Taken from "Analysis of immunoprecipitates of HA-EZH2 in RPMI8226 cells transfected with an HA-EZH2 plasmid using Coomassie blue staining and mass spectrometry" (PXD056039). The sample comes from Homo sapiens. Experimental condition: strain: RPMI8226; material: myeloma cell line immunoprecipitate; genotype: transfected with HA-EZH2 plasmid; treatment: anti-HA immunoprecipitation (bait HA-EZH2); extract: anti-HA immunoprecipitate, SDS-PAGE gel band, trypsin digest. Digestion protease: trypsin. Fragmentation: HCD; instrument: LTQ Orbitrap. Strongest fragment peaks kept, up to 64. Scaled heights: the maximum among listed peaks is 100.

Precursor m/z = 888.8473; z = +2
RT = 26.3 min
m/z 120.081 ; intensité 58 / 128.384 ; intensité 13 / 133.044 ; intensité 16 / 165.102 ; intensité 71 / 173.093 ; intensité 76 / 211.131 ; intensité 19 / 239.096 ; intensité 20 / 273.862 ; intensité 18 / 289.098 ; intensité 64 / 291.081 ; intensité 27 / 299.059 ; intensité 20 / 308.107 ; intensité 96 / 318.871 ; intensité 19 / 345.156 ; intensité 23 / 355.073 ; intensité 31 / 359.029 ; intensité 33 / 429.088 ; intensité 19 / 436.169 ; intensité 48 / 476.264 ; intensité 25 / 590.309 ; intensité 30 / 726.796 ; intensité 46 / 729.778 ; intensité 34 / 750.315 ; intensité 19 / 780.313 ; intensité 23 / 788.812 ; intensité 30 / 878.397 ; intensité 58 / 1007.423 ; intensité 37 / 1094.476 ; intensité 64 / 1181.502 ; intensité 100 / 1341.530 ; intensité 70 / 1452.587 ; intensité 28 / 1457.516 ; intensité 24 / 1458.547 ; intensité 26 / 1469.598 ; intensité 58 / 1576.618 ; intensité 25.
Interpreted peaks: 173.093 y2, 476.264 y4, 590.309 y5, 878.397 y7, 1007.423 y8, 1094.476 y9, 1181.502 y10, 1341.530 y11, 1469.598 y12, 308.107 b2, 436.169 b3, 1452.587 y12-NH3, 726.796 y12-NH3^2, 289.098 internal-C(+57.02)Q, 120.081 immonium F, 133.044 immonium C(cam)
Best hit: FC(+57.02)QC(+57.02)SSEC(+57.02)QNRFPG
Probability: 99%
Modifications: carbamidomethylation on C2, carbamidomethylation on C4 and carbamidomethylation on C8; Elemental formula: C71H105N23O25S3; Monoisotopic mass: 1775.6814 Da; Precursor mass error: -0.8 ppm; Cleavages seen: 9 of 13; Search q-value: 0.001; Protein match: Histone-lysine N-methyltransferase EZH2 (EZH2, Q15910); Location: 546-559; Measured neutral mass: 1775.680 Da; Peptide ends: one end was not made by the enzyme